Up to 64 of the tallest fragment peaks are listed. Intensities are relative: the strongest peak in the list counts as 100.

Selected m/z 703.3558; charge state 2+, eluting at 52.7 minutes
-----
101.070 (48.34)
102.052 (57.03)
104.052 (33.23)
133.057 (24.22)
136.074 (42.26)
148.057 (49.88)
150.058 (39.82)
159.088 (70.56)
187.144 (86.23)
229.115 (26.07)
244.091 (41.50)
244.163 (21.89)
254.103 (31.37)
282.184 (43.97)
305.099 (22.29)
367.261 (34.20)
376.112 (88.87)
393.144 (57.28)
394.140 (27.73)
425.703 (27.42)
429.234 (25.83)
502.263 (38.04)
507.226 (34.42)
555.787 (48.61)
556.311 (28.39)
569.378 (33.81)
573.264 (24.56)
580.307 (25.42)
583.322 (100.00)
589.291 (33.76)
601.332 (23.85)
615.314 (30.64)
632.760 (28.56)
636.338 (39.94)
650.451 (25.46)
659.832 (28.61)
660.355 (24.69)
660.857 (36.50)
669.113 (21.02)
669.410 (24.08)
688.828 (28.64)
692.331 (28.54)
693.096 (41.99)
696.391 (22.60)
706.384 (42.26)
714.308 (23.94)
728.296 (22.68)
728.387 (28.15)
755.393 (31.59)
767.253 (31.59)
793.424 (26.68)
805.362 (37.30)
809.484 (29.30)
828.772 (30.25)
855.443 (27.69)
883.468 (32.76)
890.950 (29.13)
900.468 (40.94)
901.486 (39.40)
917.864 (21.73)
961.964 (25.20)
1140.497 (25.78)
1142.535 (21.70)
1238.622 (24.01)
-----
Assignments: {"b5-H2O": 583.322, "y3-NH3": 376.112, "a2": 187.144, "y3": 393.144, "imm Q": 101.070, "b8": 900.468, "y1": 150.058, "b4": 502.263, "y7": 805.362, "imm M": 104.052, "TVLD internal": 429.234, "b11-H2O": 1238.622, "b5": 601.332, "b6-H2O": 696.391}
Peptide: TLWTVLDAIDQM
Certainty: 65%
Also possible: other 35%
Precursor neutral mass: 1404.697 Da

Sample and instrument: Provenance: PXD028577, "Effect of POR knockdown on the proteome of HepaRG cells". Sample source (organism): Homo sapiens. Sample details: strain: HepaRG; material: differentiated HepaRG cells. Protease for the digest: trypsin. The instrument in this experiment was 6550 iFunnel Q-TOF LC/MS.